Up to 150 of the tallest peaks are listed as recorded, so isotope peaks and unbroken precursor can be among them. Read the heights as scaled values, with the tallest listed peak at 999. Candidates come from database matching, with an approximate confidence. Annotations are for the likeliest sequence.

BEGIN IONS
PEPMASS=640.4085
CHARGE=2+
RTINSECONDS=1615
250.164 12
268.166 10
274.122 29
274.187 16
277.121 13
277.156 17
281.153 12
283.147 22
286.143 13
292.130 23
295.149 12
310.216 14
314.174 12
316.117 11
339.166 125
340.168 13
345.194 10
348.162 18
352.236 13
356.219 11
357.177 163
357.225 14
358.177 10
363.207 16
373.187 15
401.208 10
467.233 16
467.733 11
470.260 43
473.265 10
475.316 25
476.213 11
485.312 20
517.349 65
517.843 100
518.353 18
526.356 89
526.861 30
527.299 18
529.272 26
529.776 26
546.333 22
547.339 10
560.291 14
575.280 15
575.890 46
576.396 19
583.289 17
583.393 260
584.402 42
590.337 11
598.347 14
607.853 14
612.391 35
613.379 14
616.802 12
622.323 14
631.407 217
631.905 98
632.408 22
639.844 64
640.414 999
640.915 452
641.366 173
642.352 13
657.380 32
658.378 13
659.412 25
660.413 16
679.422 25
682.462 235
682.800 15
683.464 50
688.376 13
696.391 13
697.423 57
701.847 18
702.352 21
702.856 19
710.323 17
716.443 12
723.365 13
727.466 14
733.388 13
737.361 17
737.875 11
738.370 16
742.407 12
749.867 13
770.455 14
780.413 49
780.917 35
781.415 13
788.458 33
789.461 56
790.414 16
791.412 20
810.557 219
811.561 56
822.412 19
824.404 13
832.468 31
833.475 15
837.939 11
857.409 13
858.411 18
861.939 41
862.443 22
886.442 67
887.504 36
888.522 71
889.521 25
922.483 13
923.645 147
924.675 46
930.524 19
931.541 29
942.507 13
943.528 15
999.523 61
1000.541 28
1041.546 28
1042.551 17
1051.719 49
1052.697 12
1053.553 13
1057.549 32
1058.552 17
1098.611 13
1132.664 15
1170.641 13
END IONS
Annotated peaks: 274.187 [y2], 583.393 [y5], 682.462 [y6], 810.557 [y7], 923.645 [y8], 526.356 [y9^2], 575.890 [y10^2], 357.177 [b3], 470.260 [b4], 598.347 [b5], 697.423 [b6], 517.843 [y9-NH3^2], 339.166 [b3-H2O], 679.422 [b6-H2O], 631.407 [p-H2O^2], 640.414 [p^2], 310.216 [internal VPL], 340.168 [b3-H2O iso1], 358.177 [b3 iso1], 526.861 [y9^2 iso1], 576.396 [y10^2 iso1], 584.402 [y5 iso1], 631.905 [p-H2O^2 iso1], 632.408 [p-H2O^2 iso2], 640.915 [p^2 iso1], 683.464 [y6 iso1], 811.561 [y7 iso1]
Candidate peptides:
#1 EVQLKVPLVVR 0.99
PTMs: none | Chemical formula: C59H106N16O15 | Matched intensity: 60% | Cleavages seen: 7 of 10 | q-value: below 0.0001 | Taxon: Myxococcus xanthus | Measured neutral mass: 1278.802 Da | Order not shown by the fragments: P7-V9, V10-R11

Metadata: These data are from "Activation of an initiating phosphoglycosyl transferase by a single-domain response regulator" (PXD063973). Sampled organism(s): Myxococcus xanthus DK 1622. Conditions of this sample: strain: DK1622 background; material: cells. Peptides were produced with trypsin as the protease. Measured on Orbitrap Exploris 480 (HCD).